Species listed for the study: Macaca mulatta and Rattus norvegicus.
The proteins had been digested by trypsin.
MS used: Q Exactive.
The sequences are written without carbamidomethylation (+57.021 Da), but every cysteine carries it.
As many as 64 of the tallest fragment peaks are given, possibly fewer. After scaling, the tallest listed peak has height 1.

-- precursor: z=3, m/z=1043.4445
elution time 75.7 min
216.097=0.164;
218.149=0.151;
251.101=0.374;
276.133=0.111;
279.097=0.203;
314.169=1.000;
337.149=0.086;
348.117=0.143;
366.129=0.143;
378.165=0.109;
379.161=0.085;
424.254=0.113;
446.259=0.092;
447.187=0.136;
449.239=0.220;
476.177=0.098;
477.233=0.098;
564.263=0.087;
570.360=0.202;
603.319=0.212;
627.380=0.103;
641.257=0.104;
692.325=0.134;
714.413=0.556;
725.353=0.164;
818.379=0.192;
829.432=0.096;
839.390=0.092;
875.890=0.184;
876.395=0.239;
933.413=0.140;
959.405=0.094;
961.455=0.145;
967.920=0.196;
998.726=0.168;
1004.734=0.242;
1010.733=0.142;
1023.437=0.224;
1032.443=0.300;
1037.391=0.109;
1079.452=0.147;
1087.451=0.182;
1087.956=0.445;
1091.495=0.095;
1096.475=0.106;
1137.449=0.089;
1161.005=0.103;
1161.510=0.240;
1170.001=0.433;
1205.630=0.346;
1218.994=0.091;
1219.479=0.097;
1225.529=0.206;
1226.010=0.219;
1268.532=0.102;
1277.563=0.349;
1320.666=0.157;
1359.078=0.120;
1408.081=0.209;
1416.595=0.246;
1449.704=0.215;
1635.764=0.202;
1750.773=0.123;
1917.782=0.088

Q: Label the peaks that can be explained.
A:
216.097,SQ internal
251.101,YS internal
276.133,QF internal
279.097,DY internal
314.169,b3
348.117,DYS-18 internal
366.129,DYS internal
378.165,VDY internal
379.161,YSQ internal
424.254,PPTK internal
449.239,a4
477.233,b4
564.263,b5
570.360,y5
603.319,y11(2+)
627.380,y6
692.325,b6
714.413,y7
725.353,y13(2+)
818.379,y15(2+)
829.432,y8
839.390,b7
875.890,y16(2+)
876.395,y16(2+) 13C
933.413,y17(2+)
967.920,y18-98(2+)
1032.443,y19-98(2+)
1079.452,b9-17
1096.475,b9
1170.001,y21-98(2+)
1205.630,y11
1218.994,y21(2+)
1277.563,y23-98(2+)
1320.666,y12
1359.078,y24-98(2+)
1408.081,y24(2+)
1416.595,y25-98(2+)
1449.704,y13
1635.764,y15
1750.773,y16

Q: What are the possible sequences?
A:
1. VVDYSQFQES[+79.9663]DDADEDYGRDSGPPTKK, 90%

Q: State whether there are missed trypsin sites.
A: After R19 and K26; 2 in total.